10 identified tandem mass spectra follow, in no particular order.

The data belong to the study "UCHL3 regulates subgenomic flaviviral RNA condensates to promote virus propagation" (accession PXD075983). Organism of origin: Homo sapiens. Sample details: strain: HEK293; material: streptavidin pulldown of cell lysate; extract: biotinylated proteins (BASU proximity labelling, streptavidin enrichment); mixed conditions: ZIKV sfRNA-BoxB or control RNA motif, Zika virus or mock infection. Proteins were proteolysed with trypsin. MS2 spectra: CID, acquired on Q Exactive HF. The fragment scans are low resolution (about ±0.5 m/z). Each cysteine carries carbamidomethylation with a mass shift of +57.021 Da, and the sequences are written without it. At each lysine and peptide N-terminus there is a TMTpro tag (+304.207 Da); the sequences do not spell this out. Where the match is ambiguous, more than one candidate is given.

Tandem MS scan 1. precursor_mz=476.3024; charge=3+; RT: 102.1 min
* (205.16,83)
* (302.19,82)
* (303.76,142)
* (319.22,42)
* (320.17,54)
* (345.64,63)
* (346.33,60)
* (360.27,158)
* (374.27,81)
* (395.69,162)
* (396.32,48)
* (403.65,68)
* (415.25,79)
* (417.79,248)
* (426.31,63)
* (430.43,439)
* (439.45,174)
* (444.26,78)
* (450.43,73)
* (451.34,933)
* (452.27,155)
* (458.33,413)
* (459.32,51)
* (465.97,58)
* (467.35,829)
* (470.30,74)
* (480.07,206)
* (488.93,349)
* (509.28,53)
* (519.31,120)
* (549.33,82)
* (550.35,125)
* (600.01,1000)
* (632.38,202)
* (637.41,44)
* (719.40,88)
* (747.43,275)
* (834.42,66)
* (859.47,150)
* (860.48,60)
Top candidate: FGPLASVK (confident, 98%)
Modifications: only the fixed ones | Share of listed intensity explained: 40% | Measured neutral mass: 1425.885 Da | Order not fixed by the main ion series: F1-G2
Peaks accounted for:
303.76,b3 2+
319.22,y3 2+
360.27,b4 2+
395.69,b5 2+
430.43,b6-H2O 2+
439.45,b6 2+
451.34,y1
470.30,prec-H2O 3+
488.93,b7 2+
509.28,b2
550.35,y2
637.41,y3
719.40,b4
859.47,b6-H2O
860.48,b6-H2O 13C

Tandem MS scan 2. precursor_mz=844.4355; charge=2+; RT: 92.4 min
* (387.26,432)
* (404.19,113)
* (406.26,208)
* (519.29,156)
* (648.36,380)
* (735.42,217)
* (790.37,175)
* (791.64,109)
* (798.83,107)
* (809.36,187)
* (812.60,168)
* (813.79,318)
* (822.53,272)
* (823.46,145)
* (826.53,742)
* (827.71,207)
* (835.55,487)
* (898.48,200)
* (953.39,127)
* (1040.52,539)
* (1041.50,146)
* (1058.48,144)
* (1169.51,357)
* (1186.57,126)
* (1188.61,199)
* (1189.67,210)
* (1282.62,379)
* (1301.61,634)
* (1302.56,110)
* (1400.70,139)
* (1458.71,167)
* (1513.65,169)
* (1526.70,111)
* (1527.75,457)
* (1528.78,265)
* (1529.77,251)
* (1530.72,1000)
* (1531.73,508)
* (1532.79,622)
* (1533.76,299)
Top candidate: TIESYCQDVLR (confident, 99%)
Modifications: only the fixed ones | Share of listed intensity explained: 44% | Measured neutral mass: 1686.856 Da | Order not fixed by the main ion series: none
Peaks accounted for:
387.26,y3
406.26,b1
519.29,b2
648.36,b3
735.42,b4
790.37,y6
835.55,prec-H2O 2+
898.48,b5
953.39,y7
1040.52,y8
1041.50,y8 13C
1058.48,b6
1169.51,y9
1186.57,b7
1282.62,y10
1301.61,b8
1302.56,b8 13C
1400.70,b9
1513.65,b10

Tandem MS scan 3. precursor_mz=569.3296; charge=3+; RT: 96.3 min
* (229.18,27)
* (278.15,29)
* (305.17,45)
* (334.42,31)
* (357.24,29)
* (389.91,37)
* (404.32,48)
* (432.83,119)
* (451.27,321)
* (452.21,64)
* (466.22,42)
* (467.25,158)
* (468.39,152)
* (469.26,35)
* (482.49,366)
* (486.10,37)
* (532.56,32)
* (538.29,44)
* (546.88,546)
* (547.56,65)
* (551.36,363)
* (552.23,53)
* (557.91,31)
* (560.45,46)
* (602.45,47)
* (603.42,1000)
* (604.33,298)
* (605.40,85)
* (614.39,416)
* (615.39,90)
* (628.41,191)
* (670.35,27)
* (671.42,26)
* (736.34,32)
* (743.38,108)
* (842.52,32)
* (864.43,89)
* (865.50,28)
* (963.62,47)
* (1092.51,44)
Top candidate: VQGFQVEYK (confident, 99%)
Modifications: only the fixed ones | Share of listed intensity explained: 48% | Measured neutral mass: 1704.967 Da | Order not fixed by the main ion series: Q2-F4
Peaks accounted for:
404.32,b1
432.83,b5 2+
451.27,y1
452.21,y1 13C
482.49,b6 2+
546.88,b7 2+
614.39,y2
615.39,y2 13C
628.41,b8 2+
736.34,b4
743.38,y3
842.52,y4
864.43,b5
865.50,b5 13C
963.62,b6
1092.51,b7

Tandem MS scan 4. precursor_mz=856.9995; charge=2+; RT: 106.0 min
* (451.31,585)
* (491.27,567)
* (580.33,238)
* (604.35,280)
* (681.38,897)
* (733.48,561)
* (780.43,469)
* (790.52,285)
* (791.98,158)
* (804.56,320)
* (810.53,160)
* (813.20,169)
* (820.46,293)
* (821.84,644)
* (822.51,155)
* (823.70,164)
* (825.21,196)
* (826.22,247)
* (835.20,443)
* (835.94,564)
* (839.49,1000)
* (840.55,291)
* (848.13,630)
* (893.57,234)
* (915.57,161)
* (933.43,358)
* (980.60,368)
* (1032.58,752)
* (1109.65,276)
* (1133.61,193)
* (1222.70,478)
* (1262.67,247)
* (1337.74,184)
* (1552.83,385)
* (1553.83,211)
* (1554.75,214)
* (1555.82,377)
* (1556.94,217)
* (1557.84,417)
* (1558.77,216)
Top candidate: ADIESLVTEK (confident, 99%)
Modifications: only the fixed ones | Share of listed intensity explained: 53% | Measured neutral mass: 1711.984 Da | Order not fixed by the main ion series: none
Peaks accounted for:
451.31,y1
491.27,b2
580.33,y2
604.35,b3
681.38,y3
733.48,b4
780.43,y4
820.46,b5
848.13,prec-H2O 2+
893.57,y5
915.57,b6-H2O
933.43,b6
980.60,y6
1032.58,b7
1109.65,y7
1133.61,b8
1222.70,y8
1262.67,b9
1337.74,y9

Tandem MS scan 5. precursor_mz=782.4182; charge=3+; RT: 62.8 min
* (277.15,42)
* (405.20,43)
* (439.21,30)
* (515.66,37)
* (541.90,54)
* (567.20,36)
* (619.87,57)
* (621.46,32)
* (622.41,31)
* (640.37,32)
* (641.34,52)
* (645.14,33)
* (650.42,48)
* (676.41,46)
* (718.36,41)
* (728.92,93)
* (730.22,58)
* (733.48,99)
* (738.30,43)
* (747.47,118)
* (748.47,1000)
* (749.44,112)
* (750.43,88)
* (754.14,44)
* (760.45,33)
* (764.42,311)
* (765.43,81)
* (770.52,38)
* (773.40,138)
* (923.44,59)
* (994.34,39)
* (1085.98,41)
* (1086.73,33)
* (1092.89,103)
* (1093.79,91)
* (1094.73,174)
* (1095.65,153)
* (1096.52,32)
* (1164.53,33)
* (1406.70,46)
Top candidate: SKEEVGINTETSSAER (probable, 90%)
Modifications: only the fixed ones | Share of listed intensity explained: 11% | Measured neutral mass: 2344.233 Da | Order not fixed by the main ion series: S1-E4, T9-E10, T11-E15
Peaks accounted for:
541.90,b4 2+
619.87,b6 2+
650.42,y6
676.41,b7 2+
733.48,b8 2+
994.34,y9
1085.98,b15 2+
1164.53,y11

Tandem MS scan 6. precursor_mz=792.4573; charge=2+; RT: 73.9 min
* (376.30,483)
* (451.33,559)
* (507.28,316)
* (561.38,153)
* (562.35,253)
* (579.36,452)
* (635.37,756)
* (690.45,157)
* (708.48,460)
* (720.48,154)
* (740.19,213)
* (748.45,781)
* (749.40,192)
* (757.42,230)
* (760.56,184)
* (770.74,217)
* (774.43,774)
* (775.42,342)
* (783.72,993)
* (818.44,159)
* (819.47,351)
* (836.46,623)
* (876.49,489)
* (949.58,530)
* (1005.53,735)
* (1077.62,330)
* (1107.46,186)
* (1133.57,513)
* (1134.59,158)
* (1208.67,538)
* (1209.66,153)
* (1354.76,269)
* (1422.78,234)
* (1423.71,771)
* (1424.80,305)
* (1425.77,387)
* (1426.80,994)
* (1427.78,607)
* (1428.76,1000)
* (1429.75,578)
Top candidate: AMQIQEQK (confident, 99%)
Modifications: only the fixed ones | Share of listed intensity explained: 57% | Measured neutral mass: 1582.900 Da | Order not fixed by the main ion series: none
Peaks accounted for:
376.30,b1
451.33,y1
507.28,b2
561.38,y2-H2O
562.35,y2-NH3
579.36,y2
635.37,b3
690.45,y3-H2O
708.48,y3
720.48,a4
748.45,b4
749.40,b4 13C
783.72,prec-H2O 2+
818.44,y4-H2O
836.46,y4
876.49,b5
949.58,y5
1005.53,b6
1077.62,y6
1133.57,b7
1134.59,b7 13C
1208.67,y7
1209.66,y7 13C

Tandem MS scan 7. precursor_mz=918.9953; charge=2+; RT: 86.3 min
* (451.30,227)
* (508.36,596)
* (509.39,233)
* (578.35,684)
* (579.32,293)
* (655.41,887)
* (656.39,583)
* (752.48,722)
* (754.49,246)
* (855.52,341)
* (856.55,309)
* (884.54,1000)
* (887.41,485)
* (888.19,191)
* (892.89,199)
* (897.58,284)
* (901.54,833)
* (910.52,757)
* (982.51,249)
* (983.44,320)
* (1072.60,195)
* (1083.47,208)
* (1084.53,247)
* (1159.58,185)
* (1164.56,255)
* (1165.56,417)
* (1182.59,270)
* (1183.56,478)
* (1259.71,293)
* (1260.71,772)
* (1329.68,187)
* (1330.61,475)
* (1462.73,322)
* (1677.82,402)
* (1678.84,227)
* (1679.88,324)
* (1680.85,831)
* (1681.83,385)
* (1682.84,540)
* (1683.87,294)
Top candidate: ASDTSSETVFGK (confident, 99%)
Modifications: only the fixed ones | Share of listed intensity explained: 30% | Measured neutral mass: 1835.976 Da | Order not fixed by the main ion series: A1-D3, T4-E7
Peaks accounted for:
451.30,y1
508.36,y2
509.39,y2 13C
578.35,b3
579.32,b3 13C
655.41,y3
754.49,y4
855.52,y5
982.51,b7
1083.47,b8
1164.56,b9-H2O
1182.59,b9
1259.71,y9
1329.68,b10

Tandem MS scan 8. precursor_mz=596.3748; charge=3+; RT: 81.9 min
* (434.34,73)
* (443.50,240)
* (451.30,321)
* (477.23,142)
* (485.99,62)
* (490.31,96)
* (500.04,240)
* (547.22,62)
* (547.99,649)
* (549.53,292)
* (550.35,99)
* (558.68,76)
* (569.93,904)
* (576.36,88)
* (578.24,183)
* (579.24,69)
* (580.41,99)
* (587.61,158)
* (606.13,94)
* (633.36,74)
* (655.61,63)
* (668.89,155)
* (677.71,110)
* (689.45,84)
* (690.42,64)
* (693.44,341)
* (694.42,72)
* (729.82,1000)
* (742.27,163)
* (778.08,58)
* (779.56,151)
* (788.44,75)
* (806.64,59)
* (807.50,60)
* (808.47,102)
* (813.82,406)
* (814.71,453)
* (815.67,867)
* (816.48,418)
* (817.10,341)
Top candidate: EKIDLEK (confident, 98%)
Modifications: only the fixed ones | Share of listed intensity explained: 20% | Measured neutral mass: 1786.103 Da | Order not fixed by the main ion series: K2-I3
Peaks accounted for:
451.30,y1
490.31,b3 2+
547.99,b4 2+
580.41,y2
677.71,y6 2+
693.44,y3
694.42,y3 13C
808.47,y4

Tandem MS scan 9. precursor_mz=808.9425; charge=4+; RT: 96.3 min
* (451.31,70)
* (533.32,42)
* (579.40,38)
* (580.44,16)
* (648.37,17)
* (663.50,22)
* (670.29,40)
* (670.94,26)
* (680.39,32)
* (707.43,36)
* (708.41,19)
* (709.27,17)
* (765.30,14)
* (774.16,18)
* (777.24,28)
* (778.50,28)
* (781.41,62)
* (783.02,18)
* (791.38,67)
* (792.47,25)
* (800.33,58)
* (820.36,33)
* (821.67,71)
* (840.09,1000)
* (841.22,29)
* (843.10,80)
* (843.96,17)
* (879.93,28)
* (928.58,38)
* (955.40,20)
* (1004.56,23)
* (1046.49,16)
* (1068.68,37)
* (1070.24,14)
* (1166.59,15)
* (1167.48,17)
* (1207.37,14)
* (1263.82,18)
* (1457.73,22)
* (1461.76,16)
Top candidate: EQESEKPSQELLEYNIQQK (probable, 90%)
Modifications: only the fixed ones | Share of listed intensity explained: 15% | Measured neutral mass: 3231.741 Da | Order not fixed by the main ion series: E1-S4, E5-Q9, E10-E13, Y14-I16
Peaks accounted for:
451.31,y1
579.40,y2
580.44,y2 13C
663.50,a3
707.43,y3
708.41,y3 13C
778.50,b4
791.38,y10 2+
1068.68,b13 2+

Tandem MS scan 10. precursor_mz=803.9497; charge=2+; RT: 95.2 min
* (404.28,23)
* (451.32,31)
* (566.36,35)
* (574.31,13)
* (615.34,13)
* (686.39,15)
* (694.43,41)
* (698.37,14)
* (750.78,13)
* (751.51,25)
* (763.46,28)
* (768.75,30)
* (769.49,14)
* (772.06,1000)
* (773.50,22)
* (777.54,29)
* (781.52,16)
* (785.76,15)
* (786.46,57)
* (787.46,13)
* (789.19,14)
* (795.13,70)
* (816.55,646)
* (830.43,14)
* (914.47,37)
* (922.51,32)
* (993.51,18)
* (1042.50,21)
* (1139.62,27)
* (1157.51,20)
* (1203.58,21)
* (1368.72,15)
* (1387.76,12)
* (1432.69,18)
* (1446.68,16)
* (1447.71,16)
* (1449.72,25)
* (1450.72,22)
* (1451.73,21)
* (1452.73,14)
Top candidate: VM[+15.9949]LLQQGLNDR (probable, 90%)
Modifications: oxidation on M2 | Share of listed intensity explained: 4% | Measured neutral mass: 1605.885 Da | Order not fixed by the main ion series: V1-L4, Q5-R11
Peaks accounted for:
777.54,b4
795.13,prec-H2O 2+